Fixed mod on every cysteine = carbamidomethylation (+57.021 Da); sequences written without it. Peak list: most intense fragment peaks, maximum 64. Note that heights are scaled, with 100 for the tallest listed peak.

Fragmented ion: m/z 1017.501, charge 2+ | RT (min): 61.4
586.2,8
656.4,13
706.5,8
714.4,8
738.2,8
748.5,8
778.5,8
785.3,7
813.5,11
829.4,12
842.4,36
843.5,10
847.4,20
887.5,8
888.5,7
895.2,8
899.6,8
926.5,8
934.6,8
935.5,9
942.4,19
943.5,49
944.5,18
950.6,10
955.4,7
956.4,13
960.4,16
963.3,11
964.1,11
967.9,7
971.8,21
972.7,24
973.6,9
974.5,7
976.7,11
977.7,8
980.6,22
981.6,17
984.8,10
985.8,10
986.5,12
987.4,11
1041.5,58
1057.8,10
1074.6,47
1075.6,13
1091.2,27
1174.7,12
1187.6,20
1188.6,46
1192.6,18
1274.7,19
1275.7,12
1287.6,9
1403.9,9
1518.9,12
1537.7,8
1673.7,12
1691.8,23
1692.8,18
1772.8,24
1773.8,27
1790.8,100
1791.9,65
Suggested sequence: GESEIDESLMTGESILVPK
Certainty: almost certain, 99%
Explained intensity: 56%; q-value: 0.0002; Protein: Copper-transporting ATPase (CCC2, P38995); Position in protein: 454-472
Ion assignments: y6 = 656.4 | y7 = 785.3 | b8-H2O = 829.4 | y8 = 842.4 | y8 isotope = 843.5 | b8 = 847.4 | y9-NH3 = 926.5 | b9-H2O = 942.4 | y9 = 943.5 | y9 isotope = 944.5 | b9 = 960.4 | y10 = 1074.6 | y10 isotope = 1075.6 | y11 = 1187.6 | b11 = 1192.6 | y12 = 1274.7 | y12 isotope = 1275.7 | y13 = 1403.9 | y14 = 1518.9 | b16-H2O = 1673.7 | b16 = 1691.8 | b16 isotope = 1692.8 | b17-H2O = 1772.8 | b17-H2O isotope = 1773.8 | b17 = 1790.8 | b17 isotope = 1791.9

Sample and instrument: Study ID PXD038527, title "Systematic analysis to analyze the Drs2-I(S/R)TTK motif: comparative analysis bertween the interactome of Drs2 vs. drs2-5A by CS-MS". The sample was taken from Saccharomyces cerevisiae. Sample conditions: material: cells; treatment: DSSO crosslinking 2.5 mM; extract: GFP-Trap pull-down. The peptides come from proteins digested with trypsin. Acquisition: CID on LTQ Orbitrap Velos. Fragment masses are of low resolution, good to about 0.5 m/z.